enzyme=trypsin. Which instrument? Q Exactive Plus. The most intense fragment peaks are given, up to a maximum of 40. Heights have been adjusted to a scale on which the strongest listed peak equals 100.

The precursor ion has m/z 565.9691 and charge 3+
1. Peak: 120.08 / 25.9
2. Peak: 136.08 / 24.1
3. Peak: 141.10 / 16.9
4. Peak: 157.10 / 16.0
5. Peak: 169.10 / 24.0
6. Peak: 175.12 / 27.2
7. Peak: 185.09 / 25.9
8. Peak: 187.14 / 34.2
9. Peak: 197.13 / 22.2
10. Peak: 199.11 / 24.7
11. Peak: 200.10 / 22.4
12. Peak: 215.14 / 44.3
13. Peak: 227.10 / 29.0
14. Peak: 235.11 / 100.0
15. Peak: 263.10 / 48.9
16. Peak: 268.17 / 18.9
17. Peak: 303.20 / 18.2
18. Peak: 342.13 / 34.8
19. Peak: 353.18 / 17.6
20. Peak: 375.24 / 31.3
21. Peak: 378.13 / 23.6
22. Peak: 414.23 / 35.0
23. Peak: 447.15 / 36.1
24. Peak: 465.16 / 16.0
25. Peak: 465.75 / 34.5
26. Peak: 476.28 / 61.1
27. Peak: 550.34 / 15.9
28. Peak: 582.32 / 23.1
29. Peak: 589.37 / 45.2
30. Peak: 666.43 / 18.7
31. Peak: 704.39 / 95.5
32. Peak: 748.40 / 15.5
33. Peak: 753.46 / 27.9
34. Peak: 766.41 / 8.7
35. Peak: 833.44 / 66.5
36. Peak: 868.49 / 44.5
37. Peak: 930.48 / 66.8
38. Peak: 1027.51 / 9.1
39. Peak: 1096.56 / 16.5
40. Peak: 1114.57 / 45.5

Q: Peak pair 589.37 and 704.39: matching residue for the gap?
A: The gap comes to 115.02. The residue that fits is aspartate (D), residue mass 115.03.

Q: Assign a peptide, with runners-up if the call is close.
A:
1. LTAQPAPSPEDLTLSR | very strong, 99%

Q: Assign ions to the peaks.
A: 141.10 internal PA-CO; 157.10 internal PS-CO; 169.10 internal PA; 175.12 y1; 185.09 internal PS; 187.14 a2; 197.13 b2-H2O; 199.11 internal PE-CO; 200.10 internal AQ; 215.14 b2; 227.10 internal PE; 268.17 b3-H2O; 342.13 internal PED; 353.18 internal PAPS; 375.24 y3; 414.23 b4; 465.75 y8 2+; 476.28 y4; 582.32 b6; 589.37 y5; 704.39 y6; 748.40 b8-H2O; 766.41 b8; 833.44 y7; 930.48 y8; 1096.56 y10-H2O; 1114.57 y10
Probable second peptide in the scan: DFDSVPPVVR, charge 2, m/z 565.80; its peaks: 263.10 b2; 378.13 b3; 465.16 b4; 666.43 y6; 753.46 y7; 868.49 y8